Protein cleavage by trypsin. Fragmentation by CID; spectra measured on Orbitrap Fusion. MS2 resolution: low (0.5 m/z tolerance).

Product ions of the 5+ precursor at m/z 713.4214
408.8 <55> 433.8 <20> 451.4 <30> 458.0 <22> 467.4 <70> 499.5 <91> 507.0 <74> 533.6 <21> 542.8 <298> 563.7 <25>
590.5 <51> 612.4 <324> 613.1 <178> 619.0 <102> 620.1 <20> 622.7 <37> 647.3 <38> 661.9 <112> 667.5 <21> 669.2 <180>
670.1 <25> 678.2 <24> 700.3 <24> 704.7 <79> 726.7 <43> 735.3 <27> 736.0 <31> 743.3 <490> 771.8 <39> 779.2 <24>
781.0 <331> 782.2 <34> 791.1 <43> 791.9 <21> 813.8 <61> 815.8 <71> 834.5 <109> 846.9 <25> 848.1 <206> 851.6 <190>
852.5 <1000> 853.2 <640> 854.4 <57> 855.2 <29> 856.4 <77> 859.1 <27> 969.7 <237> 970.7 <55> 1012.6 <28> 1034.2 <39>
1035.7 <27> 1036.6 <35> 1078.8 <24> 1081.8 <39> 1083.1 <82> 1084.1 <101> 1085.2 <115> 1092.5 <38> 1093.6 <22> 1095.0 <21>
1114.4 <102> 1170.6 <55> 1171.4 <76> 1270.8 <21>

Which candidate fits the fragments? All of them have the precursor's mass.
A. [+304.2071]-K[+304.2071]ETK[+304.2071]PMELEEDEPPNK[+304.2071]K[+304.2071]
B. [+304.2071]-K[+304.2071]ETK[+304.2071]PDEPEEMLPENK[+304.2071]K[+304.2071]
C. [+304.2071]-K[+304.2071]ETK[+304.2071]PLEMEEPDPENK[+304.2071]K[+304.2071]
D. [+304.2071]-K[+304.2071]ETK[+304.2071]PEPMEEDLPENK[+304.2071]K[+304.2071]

Final answer: D, [+304.2071]-K[+304.2071]ETK[+304.2071]PEPMEEDLPENK[+304.2071]K[+304.2071]. Looking at matched b and y ions, we get 11 for A, 17 for B, 15 for C and 25 for D.

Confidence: 99%
Fragment ions: 451.4 is y1 | 499.5 is y3^2 | 612.4 is y5^2 | 619.0 is b8^3 | 661.9 is b9^3 | 669.2 is y6^2 | 743.3 is b11^3 | 781.0 is b12^3 | 791.1 is y8^2 | 853.2 is b7-H2O^2 | 969.7 is y11^2 | 1034.2 is y12^2 | 1083.1 is y13^2 | 1114.4 is b11^2